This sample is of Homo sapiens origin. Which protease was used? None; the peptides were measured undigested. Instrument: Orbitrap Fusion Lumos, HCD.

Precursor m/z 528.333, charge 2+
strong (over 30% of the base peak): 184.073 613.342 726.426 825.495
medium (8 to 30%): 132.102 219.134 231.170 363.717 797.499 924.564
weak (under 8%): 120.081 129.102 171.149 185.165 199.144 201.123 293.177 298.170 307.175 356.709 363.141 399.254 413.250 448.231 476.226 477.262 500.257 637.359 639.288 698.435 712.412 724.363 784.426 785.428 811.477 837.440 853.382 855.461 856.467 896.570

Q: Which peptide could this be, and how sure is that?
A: NRQTIIVVL, probability 0.99

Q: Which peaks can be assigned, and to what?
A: 132.102 -> y1, 171.149 -> internal VV-CO, 199.144 -> internal VV, 231.170 -> y2, 298.170 -> b5-H2O^2+, 307.175 -> b5^2+, 363.717 -> b6^2+, 413.250 -> b7^2+, 500.257 -> b4, 613.342 -> b5, 698.435 -> a6, 726.426 -> b6, 797.499 -> a7, 825.495 -> b7, 896.570 -> a8, 924.564 -> b8

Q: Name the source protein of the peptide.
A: Apolipoprotein B-100 (APOB, P04114), residues 2084 to 2092.